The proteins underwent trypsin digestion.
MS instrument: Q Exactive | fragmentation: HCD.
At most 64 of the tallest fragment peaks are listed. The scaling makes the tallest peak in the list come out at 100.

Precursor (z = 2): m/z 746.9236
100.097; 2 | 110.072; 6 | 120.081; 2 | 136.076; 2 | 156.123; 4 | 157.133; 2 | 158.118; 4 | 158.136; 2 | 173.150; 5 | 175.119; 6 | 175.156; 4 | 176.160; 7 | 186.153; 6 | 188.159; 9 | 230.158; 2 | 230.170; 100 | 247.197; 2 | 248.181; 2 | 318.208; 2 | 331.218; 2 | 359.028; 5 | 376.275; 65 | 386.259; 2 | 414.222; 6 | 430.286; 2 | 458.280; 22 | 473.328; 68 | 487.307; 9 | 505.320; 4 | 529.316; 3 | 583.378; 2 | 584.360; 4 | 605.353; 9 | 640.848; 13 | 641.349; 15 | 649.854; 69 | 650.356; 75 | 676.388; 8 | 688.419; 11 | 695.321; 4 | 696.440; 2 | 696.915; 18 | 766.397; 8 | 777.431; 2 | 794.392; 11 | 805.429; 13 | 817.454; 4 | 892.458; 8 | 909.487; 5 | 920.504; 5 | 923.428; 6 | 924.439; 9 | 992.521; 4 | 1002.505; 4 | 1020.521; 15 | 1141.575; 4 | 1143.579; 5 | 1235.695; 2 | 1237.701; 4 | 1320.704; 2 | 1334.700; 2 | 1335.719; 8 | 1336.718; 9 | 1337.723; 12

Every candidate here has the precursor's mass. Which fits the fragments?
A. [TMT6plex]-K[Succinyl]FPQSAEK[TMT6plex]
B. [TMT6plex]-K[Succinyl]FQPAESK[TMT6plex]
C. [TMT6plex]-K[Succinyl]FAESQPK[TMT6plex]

The answer is [TMT6plex]-K[Succinyl]FAESQPK[TMT6plex], option C. Ion types: b and y; matched: 4 for A, 3 for B and 10 for C.

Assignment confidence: fairly confident, 90%
Ion assignments:
* 376.275 = y1
* 473.328 = y2
* 688.419 = y4
* 817.454 = y5
* 458.280 = b1
* 605.353 = b2
* 676.388 = b3
* 805.429 = b4
* 892.458 = b5
* 1020.521 = b6
* 583.378 = y3-H2O
* 584.360 = y3-NH3
* 1002.505 = b6-H2O
* 430.286 = a1
* 777.431 = a4
* 992.521 = a6
* 120.081 = immonium F
* 230.170 = cleaved tag